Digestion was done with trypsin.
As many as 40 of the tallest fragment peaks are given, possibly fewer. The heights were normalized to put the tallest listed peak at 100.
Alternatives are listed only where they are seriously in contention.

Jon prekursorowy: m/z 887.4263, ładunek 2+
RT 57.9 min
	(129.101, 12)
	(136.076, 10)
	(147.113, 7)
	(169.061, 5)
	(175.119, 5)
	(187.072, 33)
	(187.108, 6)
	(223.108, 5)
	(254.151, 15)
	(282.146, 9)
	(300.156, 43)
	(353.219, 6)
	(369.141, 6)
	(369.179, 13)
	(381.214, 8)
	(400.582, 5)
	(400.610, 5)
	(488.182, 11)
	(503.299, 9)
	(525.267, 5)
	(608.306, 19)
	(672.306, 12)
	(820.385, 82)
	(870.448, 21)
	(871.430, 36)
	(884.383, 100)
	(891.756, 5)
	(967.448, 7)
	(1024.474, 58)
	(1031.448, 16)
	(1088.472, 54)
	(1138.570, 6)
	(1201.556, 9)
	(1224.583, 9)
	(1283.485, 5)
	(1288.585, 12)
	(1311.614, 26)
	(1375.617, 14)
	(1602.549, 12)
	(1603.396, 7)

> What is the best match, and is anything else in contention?
EGIVSSLGFPDM(+15.99)QSYK
Conf.: 0.99

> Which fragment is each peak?
* 129.10 = y1-H2O
* 136.08 = Y immonium
* 147.11 = y1
* 169.06 = b2-H2O
* 187.07 = b2
* 187.11 = internal-VS
* 282.15 = b3-H2O
* 300.16 = b3
* 381.21 = b4-H2O
* 488.18 = internal-PDM(+15.99)Q
* 525.27 = y4
* 608.31 = y5-CH4SO
* 672.31 = y5
* 820.39 = y7-CH4SO
* 884.38 = y7
* 967.45 = y8-CH4SO
* 1024.47 = y9-CH4SO
* 1031.45 = y8
* 1088.47 = y9
* 1201.56 = y10
* 1224.58 = y11-CH4SO
* 1288.59 = y11
* 1311.61 = y12-CH4SO
* 1375.62 = y12

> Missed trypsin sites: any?
Count: 0.

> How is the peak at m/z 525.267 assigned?
The peak at m/z 525.267 is y4: the last 4 residues (QSYK), charge 1+.